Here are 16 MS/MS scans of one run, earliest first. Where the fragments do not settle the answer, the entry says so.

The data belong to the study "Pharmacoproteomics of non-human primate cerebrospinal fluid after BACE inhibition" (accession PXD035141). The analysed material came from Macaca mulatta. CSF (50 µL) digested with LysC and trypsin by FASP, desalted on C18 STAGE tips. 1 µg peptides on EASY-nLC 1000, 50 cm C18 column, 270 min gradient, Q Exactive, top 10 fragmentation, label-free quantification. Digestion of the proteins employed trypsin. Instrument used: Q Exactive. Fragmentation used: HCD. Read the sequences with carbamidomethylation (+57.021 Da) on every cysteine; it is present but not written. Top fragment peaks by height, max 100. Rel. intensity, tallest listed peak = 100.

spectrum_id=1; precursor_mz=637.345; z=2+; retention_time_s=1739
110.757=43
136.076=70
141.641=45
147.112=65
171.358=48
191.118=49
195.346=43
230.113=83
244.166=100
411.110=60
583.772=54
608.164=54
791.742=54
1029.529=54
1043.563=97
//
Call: TQEQSDVKLPK as its M+1 isotope (confidence 0.65)
Labelled peaks: y1 at 147.112; b2 at 230.113; y2 at 244.166; b9 at 1029.529; y9 at 1043.563

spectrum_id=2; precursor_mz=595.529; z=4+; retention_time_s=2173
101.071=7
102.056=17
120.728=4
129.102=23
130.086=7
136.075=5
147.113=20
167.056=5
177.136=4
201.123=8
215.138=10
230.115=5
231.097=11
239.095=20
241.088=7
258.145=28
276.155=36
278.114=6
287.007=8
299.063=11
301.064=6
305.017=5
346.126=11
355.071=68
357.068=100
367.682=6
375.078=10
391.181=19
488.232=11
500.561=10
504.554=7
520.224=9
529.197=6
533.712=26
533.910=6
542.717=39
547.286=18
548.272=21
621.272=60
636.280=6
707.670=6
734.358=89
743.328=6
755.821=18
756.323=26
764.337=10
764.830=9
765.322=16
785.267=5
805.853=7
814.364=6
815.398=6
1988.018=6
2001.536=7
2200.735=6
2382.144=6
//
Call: QETENEKDRADQTVLTEDEK as its M+1 isotope (confidence 0.85)
Elemental formula: C95H156N28O43
Calculated mass: 2377.0881 Da
Labelled peaks: a1 at 101.071; Imm-E at 102.056; y1-H2O at 129.102; y1-NH3 at 130.086; y1 at 147.113; a2 at 230.115; y2-H2O at 258.145; y2 at 276.155; int(TED) at 346.126; y6++ at 367.682; y3 at 391.181; y4 at 520.224; y5 at 621.272; y18+++ at 707.670; y6 at 734.358; b13-H2O++ at 764.337; b13-NH3++ at 764.830; b14-NH3++ at 814.364

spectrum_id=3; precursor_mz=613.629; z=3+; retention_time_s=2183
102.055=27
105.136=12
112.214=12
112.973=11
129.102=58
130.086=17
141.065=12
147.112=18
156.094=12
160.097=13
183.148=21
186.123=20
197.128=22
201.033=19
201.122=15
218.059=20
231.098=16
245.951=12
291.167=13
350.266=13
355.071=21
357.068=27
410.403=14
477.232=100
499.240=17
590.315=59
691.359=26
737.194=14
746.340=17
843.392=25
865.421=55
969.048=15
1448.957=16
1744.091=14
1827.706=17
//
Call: GCGKPITEESSTLGEGSK as its M+2 isotope (confidence 0.90)
Elemental formula: C74H125N21O31S
Calculated mass: 1835.8571 Da
Labelled peaks: Imm-E at 102.055; y1-H2O at 129.102; y1-NH3 at 130.086; y1 at 147.112; int(GK) at 186.123; b2 at 218.059; int(TE) at 231.098; y3 at 291.167; y5 at 477.232; y6 at 590.315; y7 at 691.359; b8 at 843.392; y9 at 865.421

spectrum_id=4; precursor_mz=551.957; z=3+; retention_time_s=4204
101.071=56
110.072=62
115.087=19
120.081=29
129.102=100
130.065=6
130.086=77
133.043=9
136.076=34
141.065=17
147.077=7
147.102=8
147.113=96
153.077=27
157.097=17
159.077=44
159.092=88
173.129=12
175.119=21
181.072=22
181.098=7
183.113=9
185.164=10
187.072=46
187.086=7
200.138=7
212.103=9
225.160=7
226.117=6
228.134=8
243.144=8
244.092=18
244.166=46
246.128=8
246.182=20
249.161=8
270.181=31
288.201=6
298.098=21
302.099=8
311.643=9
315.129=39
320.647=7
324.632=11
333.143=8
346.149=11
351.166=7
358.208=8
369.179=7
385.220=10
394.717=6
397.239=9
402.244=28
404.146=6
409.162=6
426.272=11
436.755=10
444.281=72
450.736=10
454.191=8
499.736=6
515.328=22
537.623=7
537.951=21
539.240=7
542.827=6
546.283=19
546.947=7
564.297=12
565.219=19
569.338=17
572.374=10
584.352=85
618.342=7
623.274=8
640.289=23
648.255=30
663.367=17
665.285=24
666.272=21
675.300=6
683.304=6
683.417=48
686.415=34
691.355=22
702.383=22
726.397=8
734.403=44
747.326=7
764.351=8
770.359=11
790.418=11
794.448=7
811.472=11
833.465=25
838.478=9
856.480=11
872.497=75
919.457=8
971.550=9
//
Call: (+43.01)-HCLQTVWNKPTVK (confidence 0.85)
Elemental formula: C73H116N22O20S
Calculated mass: 1652.8457 Da
Labelled peaks: Imm-Q at 101.071; Imm-H at 110.072; y1-H2O at 129.102; y1-NH3 at 130.086; Imm-C(cam) at 133.043; y1 at 147.113; a1 at 153.077; Imm-W at 159.092; b1 at 181.072; y2 at 246.182; b5-H2O++ at 333.143; y4-H2O at 426.272; y7++ at 436.755; y4 at 444.281; b3 at 454.191; prec-NH3+++ at 546.283; b4-NH3 at 565.219; y5 at 572.374; b5-H2O at 665.285; b5-NH3 at 666.272; b5 at 683.304; y6 at 686.415; b6-H2O at 764.351; y7 at 872.497; y8 at 971.550

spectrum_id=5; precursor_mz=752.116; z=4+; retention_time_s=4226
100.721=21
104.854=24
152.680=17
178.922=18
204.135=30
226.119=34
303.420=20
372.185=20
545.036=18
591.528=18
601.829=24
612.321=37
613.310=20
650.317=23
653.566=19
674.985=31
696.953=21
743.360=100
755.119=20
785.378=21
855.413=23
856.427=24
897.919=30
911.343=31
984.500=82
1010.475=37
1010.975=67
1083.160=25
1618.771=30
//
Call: RQAQQMIQPQSPVAVSQSKPGCYDN(+0.98)GK as its M+2 isotope (confidence 0.60)
Labelled peaks: y2 at 204.135; int(QP) at 226.119; b6++ at 372.185; b5 at 612.321; b6 at 743.360; y17++ at 897.919; b8 at 984.500; y19++ at 1010.475; y19++ iso1 at 1010.975

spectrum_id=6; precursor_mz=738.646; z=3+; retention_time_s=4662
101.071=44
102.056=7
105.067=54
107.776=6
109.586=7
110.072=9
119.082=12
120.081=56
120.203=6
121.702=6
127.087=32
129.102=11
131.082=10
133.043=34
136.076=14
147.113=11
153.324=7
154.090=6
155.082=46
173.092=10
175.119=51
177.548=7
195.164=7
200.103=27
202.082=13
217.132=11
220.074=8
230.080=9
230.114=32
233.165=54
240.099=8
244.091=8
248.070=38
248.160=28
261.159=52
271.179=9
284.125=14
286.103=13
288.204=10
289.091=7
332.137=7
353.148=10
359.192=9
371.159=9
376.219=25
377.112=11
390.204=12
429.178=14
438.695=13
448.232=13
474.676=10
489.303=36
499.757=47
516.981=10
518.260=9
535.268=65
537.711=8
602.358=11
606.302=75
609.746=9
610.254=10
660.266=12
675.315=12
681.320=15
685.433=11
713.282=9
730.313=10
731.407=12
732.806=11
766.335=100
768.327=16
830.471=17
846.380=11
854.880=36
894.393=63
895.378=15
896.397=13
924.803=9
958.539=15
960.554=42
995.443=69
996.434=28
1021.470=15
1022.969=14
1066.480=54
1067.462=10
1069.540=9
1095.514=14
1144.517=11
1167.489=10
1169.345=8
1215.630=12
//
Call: GPESCSLGCAQATQCASCLR as its M+1 isotope (confidence 0.99)
Elemental formula: C84H141N29O33S4
Calculated mass: 2211.9129 Da
Labelled peaks: Imm-Q at 101.071; Imm-E at 102.056; a2 at 127.087; Imm-C(cam) at 133.043; b2 at 155.082; y1 at 175.119; y2-NH3 at 271.179; b3 at 284.125; y2 at 288.204; b4-H2O at 353.148; b4 at 371.159; int(ESC) at 377.112; y7-H2O++ at 438.695; y3 at 448.232; y4 at 535.268; y5 at 606.302; y13-H2O++ at 732.806; y6 at 766.335; y7 at 894.393; y8 at 995.443; y9 at 1066.480

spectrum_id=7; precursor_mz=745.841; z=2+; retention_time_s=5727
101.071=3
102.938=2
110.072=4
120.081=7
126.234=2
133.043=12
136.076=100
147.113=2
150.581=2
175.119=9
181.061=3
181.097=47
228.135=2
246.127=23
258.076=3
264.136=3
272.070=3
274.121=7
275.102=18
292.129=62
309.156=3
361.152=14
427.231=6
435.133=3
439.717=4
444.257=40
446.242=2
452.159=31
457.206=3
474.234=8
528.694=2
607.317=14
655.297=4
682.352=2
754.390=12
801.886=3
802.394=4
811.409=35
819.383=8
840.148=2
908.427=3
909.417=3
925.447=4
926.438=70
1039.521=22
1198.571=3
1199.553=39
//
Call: YQCIN(+0.98)GFYPATR (confidence 0.99)
Elemental formula: C67H95N17O20S
Calculated mass: 1489.6660 Da
Labelled peaks: Imm-Q at 101.071; Imm-F at 120.081; Imm-C(cam) at 133.043; Imm-Y at 136.076; y1 at 175.119; a2 at 264.136; b2-H2O at 274.121; b2-NH3 at 275.102; b2 at 292.129; y4-NH3 at 427.231; b3-NH3 at 435.133; y4 at 444.257; b3 at 452.159; y5 at 607.317; y11-H2O++ at 655.297; y6 at 754.390; y7 at 811.409; y8-H2O at 908.427; y8-NH3 at 909.417; y8 at 926.438; y9 at 1039.521; y10 at 1199.553

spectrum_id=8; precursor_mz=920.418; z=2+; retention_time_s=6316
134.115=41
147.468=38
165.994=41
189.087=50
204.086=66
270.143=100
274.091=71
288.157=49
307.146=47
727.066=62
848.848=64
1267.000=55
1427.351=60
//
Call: STVYSSSGVCVLYECK as its M+1 isotope (confidence 0.60)
Labelled peaks: b2 at 189.087; b3-H2O at 270.143; b3 at 288.157; y2 at 307.146

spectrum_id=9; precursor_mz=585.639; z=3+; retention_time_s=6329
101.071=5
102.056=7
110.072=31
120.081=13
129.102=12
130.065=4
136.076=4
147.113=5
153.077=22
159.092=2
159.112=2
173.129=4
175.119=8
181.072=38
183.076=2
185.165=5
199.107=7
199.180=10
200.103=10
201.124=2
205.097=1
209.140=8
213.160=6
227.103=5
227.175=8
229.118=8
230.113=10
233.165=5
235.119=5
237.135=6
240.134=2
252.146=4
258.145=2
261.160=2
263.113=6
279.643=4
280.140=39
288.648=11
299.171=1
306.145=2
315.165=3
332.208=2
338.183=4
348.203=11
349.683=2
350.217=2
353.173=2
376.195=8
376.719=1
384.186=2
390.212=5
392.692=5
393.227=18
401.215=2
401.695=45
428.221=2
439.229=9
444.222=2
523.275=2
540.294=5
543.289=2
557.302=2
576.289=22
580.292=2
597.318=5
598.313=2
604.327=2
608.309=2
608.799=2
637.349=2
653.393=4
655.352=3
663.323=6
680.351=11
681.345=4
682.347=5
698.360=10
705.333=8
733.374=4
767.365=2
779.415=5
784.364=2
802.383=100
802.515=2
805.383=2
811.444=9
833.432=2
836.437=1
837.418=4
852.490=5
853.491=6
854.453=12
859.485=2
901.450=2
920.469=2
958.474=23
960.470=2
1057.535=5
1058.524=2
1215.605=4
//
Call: (+43.01)-HVLFGTVGVPEHTYR (confidence 0.90)
Elemental formula: C80H119N23O22
Calculated mass: 1753.8900 Da
Labelled peaks: Imm-E at 102.056; Imm-H at 110.072; Imm-F at 120.081; Imm-Y at 136.076; a1 at 153.077; int(TV-CO) at 173.129; y1 at 175.119; b1 at 181.072; int(VL-CO) at 185.165; int(PE-CO) at 199.107; int(TV) at 201.124; int(FG) at 205.097; int(VL) at 213.160; int(PE) at 227.103; int(LF-CO) at 233.165; int(GTV-H2O) at 240.134; a2 at 252.146; int(GTV) at 258.145; int(LF) at 261.160; y4-H2O++ at 279.643; b2 at 280.140; y4++ at 288.648; int(FGT) at 306.145; int(GTVG) at 315.165; y2 at 338.183; b6++ at 349.683; y5++ at 353.173; b7-H2O++ at 390.212; y6-H2O++ at 392.692; b3 at 393.227; y6++ at 401.695; y3 at 439.229; b4 at 540.294; y4 at 576.289; b5 at 597.318; y11++ at 608.309; b6-H2O at 680.351; b6 at 698.360; y5 at 705.333; b7-H2O at 779.415; y6-H2O at 784.364; y6 at 802.383; b8-H2O at 836.437; b8 at 854.453; y7 at 901.450; y8 at 958.474; y9 at 1057.535; y11 at 1215.605

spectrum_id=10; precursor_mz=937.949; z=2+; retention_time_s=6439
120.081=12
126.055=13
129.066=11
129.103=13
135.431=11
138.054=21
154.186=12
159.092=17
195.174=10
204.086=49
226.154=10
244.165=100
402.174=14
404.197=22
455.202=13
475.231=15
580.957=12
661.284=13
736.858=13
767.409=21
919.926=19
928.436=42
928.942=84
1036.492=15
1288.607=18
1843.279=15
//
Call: QSWAIDHVYIGEACPK as its M+1 isotope (confidence 0.90)
Elemental formula: C84H124N22O25S
Calculated mass: 1872.8829 Da
Labelled peaks: y1-H2O at 129.103; Imm-W at 159.092; y2-H2O at 226.154; y2 at 244.165; b3 at 402.174; y3 at 404.197; b4-H2O at 455.202; y4 at 475.231; y6 at 661.284; y13++ at 736.858; prec-H2O++ at 928.436; prec-NH3++ at 928.942; y9 at 1036.492; y11 at 1288.607

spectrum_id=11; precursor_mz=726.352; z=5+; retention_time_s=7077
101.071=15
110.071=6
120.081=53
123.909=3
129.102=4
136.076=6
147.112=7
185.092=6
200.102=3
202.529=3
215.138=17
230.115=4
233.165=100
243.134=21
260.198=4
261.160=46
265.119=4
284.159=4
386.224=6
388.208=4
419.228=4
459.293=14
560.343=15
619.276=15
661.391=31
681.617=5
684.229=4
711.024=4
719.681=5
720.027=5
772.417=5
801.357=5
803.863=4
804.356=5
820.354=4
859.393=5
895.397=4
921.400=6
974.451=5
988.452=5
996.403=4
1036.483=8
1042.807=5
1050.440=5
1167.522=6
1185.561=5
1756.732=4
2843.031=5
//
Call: FIIEYEDTMHEPGLWHHQTEVSGTQTTAQLK as its M+1 isotope (confidence 0.60)
Labelled peaks: Imm-Q at 101.071; Imm-H at 110.071; Imm-F at 120.081; y1-H2O at 129.102; Imm-Y at 136.076; y1 at 147.112; int(AQ) at 200.102; int(IE-CO) at 215.138; int(QT) at 230.115; a2 at 233.165; int(IE) at 243.134; y2 at 260.198; b2 at 261.160; y7-H2O++ at 386.224; y4 at 459.293; y5 at 560.343; y6 at 661.391; y7-NH3 at 772.417

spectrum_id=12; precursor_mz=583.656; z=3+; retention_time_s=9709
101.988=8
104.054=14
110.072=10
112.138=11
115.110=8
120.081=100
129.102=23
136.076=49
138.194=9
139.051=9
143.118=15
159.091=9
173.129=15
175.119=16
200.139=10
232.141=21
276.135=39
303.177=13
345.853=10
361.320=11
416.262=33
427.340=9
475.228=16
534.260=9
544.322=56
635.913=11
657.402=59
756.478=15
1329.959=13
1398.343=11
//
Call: GLFQVVSGGM(+15.99)VLQLQR as its M+1 isotope (confidence 0.90)
Elemental formula: C77H130N22O22S
Calculated mass: 1746.9451 Da
Labelled peaks: Imm-M at 104.054; Imm-F at 120.081; a2 at 143.118; y1 at 175.119; int(FQ) at 276.135; y2 at 303.177; y3 at 416.262; y4 at 544.322; y5 at 657.402; y6 at 756.478

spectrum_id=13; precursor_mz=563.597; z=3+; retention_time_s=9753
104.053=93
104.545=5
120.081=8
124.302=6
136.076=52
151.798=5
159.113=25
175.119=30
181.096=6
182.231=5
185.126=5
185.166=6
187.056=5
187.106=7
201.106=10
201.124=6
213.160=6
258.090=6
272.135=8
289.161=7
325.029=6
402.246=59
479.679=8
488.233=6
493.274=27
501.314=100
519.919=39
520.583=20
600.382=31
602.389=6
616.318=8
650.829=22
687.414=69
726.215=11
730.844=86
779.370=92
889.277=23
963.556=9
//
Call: MPCAEDYLSVVLNR with a sodium ion in place of a proton (+21.982 Da); the site is not settled (confidence 0.90)
Labelled peaks: Imm-M at 104.053; Imm-Y at 136.076; int(SV-CO) at 159.113; y1 at 175.119; int(VL-CO) at 185.166; int(SV) at 187.106; a2 at 201.106; int(LS) at 201.124; int(VL) at 213.160; int(PC) at 258.090; y2-NH3 at 272.135; y2 at 289.161; y3 at 402.246; y4 at 501.314; y13+++ at 519.919; y5 at 600.382; y11++ at 650.829; y6 at 687.414; b6 at 726.215; y12++ at 730.844; y13++ at 779.370; b7 at 889.277; y8 at 963.556

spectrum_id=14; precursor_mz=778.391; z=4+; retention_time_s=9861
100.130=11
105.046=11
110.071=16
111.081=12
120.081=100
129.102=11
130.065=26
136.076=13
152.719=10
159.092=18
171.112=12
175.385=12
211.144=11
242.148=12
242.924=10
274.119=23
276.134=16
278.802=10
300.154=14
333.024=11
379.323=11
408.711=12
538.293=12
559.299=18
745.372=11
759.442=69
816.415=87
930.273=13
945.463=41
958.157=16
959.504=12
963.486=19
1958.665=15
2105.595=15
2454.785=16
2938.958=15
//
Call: HPPVQWAFQETGVDSAVDTHFPAGIFVR as its M+2 isotope (confidence 0.60)
Labelled peaks: Imm-H at 110.071; Imm-F at 120.081; Imm-W at 159.092; int(AV) at 171.112; int(AGI) at 242.148; int(FQ) at 276.134; b7++ at 408.711; b5 at 559.299; b6 at 745.372; y7 at 759.442; b7 at 816.415; b8-H2O at 945.463; b8 at 963.486

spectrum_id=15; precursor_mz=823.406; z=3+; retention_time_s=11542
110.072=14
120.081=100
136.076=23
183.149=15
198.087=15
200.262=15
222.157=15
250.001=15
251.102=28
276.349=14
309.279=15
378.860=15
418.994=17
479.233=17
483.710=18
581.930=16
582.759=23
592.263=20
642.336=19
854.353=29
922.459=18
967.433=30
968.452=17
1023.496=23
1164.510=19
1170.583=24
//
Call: HELTDEELQSLFTNFTNAVEK as its M+3 isotope (confidence 0.90)
Elemental formula: C108H165N27O39
Calculated mass: 2464.1758 Da
Labelled peaks: Imm-H at 110.072; Imm-F at 120.081; b10-H2O++ at 582.759; y11++ at 642.336; b7 at 854.353; y8 at 922.459; b8 at 967.433; y9 at 1023.496; b10-H2O at 1164.510; y10 at 1170.583

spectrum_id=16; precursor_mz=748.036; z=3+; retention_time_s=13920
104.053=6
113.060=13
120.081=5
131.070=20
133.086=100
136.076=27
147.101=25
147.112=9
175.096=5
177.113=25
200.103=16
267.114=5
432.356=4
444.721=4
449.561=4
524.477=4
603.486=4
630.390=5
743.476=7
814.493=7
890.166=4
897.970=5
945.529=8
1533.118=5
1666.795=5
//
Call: AQLSN(+0.98)DFDEYIMAIEQIIK (confidence 0.85)
Elemental formula: C100H156N22O34S
Calculated mass: 2241.0875 Da
Labelled peaks: Imm-M at 104.053; Imm-F at 120.081; Imm-Y at 136.076; y1 at 147.112; b2 at 200.103; y5 at 630.390; y6 at 743.476; y7 at 814.493; y8 at 945.529